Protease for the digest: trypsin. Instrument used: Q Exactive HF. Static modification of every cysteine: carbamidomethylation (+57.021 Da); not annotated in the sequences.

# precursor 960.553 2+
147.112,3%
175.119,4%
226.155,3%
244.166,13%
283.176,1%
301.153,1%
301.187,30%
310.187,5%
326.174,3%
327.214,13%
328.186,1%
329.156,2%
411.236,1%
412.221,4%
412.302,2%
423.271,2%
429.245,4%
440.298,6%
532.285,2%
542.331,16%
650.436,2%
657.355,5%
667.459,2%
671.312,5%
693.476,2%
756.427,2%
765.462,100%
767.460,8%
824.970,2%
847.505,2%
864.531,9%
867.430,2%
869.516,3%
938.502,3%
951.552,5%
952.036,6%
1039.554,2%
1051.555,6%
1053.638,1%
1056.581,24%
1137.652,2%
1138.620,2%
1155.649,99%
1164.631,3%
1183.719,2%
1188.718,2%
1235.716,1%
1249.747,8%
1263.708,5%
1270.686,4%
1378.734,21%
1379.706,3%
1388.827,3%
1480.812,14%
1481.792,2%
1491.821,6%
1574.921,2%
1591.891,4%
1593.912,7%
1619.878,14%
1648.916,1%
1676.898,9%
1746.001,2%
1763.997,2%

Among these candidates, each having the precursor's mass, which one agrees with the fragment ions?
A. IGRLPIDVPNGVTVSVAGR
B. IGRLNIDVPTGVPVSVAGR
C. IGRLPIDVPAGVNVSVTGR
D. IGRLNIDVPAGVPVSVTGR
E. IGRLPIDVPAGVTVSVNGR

Answer: E
Matched b and y ion counts: 12 for A, 7 for B, 13 for C, 6 for D and 15 for E.

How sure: secure
Fragment annotation: 175.12 y1, 301.15 internal-SVN, 310.19 b3-NH3, 326.17 internal-PID, 327.21 b3, 328.19 internal-IDV, 329.16 y3-NH3, 412.30 a4, 423.27 b4-NH3, 440.30 b4, 532.29 y5, 650.44 b6, 765.46 b7, 847.51 b8-NH3, 864.53 b8, 951.55 prec-H2O²⁺, 952.04 prec-NH3²⁺, 1039.55 y11-NH3, 1056.58 y11, 1138.62 y12-NH3, 1155.65 y12, 1188.72 b12, 1270.69 y13, 1388.83 b14, 1480.81 y15, 1574.92 b16, 1746.00 b18
Likely co-fragmented peptide: AAEDAGRPVAILVDLQGPK (2+, m/z 960.53): 147.11 y1, 244.17 y2, 301.19 y3, 429.25 y4, 542.33 y5, 657.36 y6, 671.31 b7, 756.43 y7, 867.43 b9, 869.52 y8, 1051.56 b11, 1053.64 y10, 1164.63 b12, 1249.75 y12, 1263.71 b13, 1378.73 b14, 1491.82 b15, 1619.88 b16, 1676.90 b17